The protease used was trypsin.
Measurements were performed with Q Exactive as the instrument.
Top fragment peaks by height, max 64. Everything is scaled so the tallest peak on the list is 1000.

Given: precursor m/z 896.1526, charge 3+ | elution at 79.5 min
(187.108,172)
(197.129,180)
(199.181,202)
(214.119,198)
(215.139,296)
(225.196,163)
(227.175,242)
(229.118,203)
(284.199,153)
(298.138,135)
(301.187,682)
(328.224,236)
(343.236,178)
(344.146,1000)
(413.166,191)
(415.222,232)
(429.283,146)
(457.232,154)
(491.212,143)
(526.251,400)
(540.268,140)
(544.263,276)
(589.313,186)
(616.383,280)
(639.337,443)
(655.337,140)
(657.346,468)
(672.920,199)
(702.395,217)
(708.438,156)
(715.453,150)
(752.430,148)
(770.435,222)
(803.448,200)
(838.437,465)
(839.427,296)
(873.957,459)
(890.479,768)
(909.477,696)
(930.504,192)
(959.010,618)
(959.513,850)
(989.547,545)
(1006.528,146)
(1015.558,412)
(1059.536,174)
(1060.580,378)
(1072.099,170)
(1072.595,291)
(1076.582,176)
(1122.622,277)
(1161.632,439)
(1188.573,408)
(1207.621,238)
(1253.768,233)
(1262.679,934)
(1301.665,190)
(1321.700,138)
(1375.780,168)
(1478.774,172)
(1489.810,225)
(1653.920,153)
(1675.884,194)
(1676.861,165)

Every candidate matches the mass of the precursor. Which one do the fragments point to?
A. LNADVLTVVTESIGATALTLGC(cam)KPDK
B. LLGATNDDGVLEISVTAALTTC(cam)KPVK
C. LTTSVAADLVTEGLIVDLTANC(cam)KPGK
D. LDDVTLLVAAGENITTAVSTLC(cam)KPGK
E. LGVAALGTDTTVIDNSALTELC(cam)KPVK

Answer: D
How many b and y ions match? 0 for A, 4 for B, 5 for C, 25 for D and 1 for E.

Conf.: 99%
Fragment ions: y3 301.187 | y4 429.283 | y5 589.313 | y6 702.395 | y7 803.448 | y8 890.479 | y9 989.547 | y10 1060.580 | y11 1161.632 | y12 1262.679 | y13 1375.780 | y14 1489.810 | y16 1675.884 | y16 2+ 838.437 | y17 2+ 873.957 | y18 2+ 909.477 | y19 2+ 959.010 | y20 2+ 1015.558 | y21 2+ 1072.099 | y22 2+ 1122.622 | b2 229.118 | b3 344.146 | b5 544.263 | b6 657.346 | b7 770.435 | y2-NH3 187.108 | b5-H2O 526.251 | b6-H2O 639.337 | b7-H2O 752.430 | int. TL-H2O 197.129 | int. LL-CO 199.181 | int. TL 215.139 | int. LL 227.175 | int. LVA 284.199 | int. TLL 328.224 | y19 2+ iso1 959.513 | y21 2+ iso1 1072.595 | y16 iso1 1676.861